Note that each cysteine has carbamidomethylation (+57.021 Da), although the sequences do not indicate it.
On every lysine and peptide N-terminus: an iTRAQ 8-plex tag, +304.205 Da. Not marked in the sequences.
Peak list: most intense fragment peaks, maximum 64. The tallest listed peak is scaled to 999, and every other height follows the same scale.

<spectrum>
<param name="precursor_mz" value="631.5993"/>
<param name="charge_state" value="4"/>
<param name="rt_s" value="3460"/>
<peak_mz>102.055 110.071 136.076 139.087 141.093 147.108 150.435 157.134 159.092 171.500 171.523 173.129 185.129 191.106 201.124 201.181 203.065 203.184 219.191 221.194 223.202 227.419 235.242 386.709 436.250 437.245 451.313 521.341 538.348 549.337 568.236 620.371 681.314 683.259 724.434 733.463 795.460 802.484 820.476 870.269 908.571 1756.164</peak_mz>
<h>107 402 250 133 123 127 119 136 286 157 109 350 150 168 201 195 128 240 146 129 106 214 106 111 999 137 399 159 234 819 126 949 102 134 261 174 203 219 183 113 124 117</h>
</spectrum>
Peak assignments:
436.250: b_1
620.371: b_3
549.337: b_2
110.071: H immonium
451.313: y_1
173.129: internal-LS-CO
159.092: W immonium
724.434: y_3
538.348: y_2
802.484: b_5-H2O
795.460: y_4
201.124: internal-LS
820.476: b_5
733.463: b_4
521.341: a_2
185.129: internal-IA
157.134: internal-IA-CO
203.065: internal-DS
102.055: E immonium
ID: MIALSIDSVEDHLAWSK
Assignment confidence: 99%
Close rivals: none
PTMs: only the fixed ones; Molecular formula: C99[13C]14H183N27[15N]2O33S; Theoretical neutral mass: 2522.3664 Da; Precursor mass error: +0.7 ppm; Share of listed intensity explained: 66%; Cleavages seen: 9 of 16; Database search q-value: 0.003; Precursor neutral mass: 2522.368 Da

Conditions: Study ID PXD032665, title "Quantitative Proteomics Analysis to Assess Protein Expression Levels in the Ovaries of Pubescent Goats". The sample under study is from Capra hircus. Sample details: strain: Anhui white goat; material: ovary; itraq mix: prepubertal and pubertal ovaries. Proteolysis: trypsin. Measured on Q Exactive HF.